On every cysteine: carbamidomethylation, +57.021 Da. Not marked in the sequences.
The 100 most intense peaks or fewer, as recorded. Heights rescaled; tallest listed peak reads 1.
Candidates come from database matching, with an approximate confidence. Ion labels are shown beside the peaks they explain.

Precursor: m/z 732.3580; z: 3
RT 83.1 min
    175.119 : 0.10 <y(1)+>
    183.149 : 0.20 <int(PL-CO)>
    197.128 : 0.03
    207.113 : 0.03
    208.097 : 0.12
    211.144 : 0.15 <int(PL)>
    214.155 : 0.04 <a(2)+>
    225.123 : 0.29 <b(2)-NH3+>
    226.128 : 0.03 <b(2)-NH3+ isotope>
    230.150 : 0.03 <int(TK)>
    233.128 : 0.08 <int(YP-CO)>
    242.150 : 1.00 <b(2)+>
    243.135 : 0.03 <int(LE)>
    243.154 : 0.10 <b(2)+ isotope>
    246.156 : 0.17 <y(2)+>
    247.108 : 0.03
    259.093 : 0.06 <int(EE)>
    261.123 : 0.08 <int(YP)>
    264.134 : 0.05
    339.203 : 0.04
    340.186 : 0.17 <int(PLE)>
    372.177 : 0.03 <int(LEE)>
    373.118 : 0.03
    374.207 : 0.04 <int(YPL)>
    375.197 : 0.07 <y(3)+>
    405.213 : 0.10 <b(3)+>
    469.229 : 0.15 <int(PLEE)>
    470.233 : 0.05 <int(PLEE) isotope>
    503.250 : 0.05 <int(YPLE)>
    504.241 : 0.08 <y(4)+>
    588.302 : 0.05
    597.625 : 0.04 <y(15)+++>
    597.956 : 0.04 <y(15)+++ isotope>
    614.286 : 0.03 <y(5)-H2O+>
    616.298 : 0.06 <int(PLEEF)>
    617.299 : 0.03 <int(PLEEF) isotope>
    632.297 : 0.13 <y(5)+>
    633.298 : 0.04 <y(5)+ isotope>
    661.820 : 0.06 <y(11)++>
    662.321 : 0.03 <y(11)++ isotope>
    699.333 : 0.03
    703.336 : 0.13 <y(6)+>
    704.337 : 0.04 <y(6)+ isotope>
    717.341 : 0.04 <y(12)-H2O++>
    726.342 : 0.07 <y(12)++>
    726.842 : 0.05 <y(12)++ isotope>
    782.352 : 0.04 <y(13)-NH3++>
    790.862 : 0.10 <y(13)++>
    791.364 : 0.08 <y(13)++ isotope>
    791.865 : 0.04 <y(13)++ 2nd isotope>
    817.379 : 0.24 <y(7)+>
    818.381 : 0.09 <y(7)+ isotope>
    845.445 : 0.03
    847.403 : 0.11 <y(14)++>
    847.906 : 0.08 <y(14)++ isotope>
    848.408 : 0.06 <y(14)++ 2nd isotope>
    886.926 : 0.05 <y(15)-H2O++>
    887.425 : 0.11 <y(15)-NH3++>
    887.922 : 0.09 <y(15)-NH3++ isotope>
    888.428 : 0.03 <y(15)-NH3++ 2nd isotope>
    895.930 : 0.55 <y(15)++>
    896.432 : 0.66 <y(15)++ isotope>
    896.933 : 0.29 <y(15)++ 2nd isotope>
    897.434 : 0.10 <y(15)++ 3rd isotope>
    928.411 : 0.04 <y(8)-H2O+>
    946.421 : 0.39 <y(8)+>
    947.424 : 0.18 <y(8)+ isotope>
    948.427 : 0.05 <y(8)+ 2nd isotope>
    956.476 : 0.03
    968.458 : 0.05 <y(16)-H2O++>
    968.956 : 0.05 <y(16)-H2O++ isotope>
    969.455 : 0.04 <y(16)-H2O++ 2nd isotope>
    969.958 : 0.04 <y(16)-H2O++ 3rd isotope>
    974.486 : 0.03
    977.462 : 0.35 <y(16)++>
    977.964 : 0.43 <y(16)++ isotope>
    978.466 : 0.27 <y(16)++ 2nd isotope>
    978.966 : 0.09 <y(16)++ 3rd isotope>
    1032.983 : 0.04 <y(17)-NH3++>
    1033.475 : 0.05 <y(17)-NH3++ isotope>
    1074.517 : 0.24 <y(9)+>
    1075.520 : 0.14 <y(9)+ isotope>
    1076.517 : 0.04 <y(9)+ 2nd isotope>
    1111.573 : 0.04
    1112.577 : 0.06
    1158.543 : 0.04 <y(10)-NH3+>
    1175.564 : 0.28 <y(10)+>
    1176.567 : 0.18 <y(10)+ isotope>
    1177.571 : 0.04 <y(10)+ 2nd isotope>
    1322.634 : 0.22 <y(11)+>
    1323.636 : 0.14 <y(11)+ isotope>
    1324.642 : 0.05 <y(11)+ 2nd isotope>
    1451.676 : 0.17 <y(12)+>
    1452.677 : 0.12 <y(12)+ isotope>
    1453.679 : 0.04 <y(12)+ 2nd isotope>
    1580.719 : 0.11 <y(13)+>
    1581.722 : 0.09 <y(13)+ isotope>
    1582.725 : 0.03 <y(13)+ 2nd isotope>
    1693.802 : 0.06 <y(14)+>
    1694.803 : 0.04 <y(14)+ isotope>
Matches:
1. LQYPLEEFTKENAQEEAR (secure, 99%)
Elemental formula: C96H147N25O34; Calculated mass: 2194.0542 Da; Precursor error: -0.9 ppm; Bond coverage: 16 of 17; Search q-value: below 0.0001; Neutral mass: 2194.052 Da; Order taken from the database: L1-Q2

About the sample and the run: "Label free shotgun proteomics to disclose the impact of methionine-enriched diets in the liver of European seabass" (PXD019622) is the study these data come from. Species: Dicentrarchus labrax. The sample: material: liver; time: 85 days of feeding. Digestion of the proteins employed trypsin. Tandem mass spectra were obtained on Q Exactive.